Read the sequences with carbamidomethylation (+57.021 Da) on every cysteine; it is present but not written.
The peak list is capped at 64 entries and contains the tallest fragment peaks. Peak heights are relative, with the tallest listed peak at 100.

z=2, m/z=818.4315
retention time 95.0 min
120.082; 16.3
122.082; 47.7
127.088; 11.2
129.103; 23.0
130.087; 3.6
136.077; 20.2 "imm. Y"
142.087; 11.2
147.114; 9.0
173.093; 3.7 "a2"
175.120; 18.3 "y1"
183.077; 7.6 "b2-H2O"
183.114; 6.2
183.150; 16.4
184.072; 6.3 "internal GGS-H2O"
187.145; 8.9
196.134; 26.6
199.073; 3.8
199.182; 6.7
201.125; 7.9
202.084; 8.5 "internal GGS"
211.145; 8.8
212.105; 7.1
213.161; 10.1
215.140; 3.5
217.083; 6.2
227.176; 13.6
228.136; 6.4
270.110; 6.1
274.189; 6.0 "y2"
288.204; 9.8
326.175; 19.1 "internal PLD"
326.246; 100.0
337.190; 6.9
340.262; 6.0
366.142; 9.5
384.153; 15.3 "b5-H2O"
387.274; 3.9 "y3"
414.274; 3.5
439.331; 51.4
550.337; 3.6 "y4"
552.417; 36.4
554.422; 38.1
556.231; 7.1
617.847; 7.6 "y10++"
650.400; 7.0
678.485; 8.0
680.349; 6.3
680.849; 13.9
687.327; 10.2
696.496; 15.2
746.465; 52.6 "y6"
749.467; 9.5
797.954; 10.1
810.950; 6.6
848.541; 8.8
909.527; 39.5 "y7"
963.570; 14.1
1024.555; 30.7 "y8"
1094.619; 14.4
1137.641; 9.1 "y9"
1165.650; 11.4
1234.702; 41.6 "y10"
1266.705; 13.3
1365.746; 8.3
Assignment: EAGGSPLDYPVYIVR (firm)
Modified residues: none; Molecular formula: C75H114N18O23; Monoisotopic mass: 1634.8304 Da; Error: +11.0 ppm; Matched intensity: 30%; Bonds covered: 9 of 14; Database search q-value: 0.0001; Measured neutral mass: 1634.848 Da

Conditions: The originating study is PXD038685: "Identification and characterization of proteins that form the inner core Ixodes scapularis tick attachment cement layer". The study covers Ixodes scapularis and Oryctolagus cuniculus. The sample: extract: urea protein extract, trypsin digest. Proteins were subjected to digestion with trypsin. These spectra were measured on Q Exactive HF.